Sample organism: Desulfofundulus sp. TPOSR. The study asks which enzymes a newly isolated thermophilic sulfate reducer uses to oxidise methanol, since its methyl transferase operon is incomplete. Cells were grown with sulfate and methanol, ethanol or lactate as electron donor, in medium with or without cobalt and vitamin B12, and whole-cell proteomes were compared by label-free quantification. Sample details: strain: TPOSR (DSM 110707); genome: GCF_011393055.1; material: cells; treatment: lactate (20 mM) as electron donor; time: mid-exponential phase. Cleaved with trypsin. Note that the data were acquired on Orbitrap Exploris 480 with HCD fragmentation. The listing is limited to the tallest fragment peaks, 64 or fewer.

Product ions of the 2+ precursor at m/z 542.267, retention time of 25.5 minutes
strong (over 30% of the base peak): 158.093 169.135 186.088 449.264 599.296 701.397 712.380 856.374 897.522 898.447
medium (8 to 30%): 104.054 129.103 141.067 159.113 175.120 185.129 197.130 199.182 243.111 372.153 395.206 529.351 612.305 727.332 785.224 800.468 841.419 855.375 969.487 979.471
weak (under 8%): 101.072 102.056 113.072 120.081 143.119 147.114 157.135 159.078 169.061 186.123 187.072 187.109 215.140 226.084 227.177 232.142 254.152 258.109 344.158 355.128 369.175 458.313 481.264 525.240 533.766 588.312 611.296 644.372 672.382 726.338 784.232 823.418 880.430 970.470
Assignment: NAGELGFGYR (0.99)
Modified residues: none | Chemical formula: C48H70N14O15 | Calculated monoisotopic mass: 1082.5145 Da | Share of listed intensity explained: 42% | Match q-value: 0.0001 | Residues whose order the peaks leave open: G6-F7, G8-Y9
Assignments: 102.056 is immonium E; 120.081 is immonium F; 158.093 is a2; 159.078 is internal GE-CO; 169.061 is b2-NH3; 175.120 is y1; 186.088 is b2; 187.072 is internal GE; 226.084 is b3-NH3; 243.111 is b3; 258.109 is internal AGE; 344.158 is a4; 355.128 is b4-NH3; 372.153 is b4; 395.206 is y3; 599.296 is y5; 712.380 is y6; 823.418 is y7-H2O; 841.419 is y7; 880.430 is y8-H2O; 898.447 is y8; 969.487 is y9